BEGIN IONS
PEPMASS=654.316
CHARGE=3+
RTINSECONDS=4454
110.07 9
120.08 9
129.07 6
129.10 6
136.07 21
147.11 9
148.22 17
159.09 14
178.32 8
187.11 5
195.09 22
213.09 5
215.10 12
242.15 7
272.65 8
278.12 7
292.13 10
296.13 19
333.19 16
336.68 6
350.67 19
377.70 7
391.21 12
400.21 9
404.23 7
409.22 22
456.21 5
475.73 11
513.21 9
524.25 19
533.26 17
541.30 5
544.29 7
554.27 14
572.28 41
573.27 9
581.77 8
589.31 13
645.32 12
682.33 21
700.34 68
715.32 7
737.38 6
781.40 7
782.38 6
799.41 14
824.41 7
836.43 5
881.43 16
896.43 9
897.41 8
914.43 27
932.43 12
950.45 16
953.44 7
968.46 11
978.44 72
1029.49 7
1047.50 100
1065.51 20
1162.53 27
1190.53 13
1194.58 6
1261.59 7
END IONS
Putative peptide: none found

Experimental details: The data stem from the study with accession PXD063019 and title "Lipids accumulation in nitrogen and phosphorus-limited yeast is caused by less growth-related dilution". Species in the dataset: Yarrowia lipolytica and Rhodotorula toruloides. The sample: strain: IFO0880; material: cells; method: label-free data-dependent acquisition, Orbitrap Fusion Lumos. Digested with trypsin. Method used for fragmentation: HCD.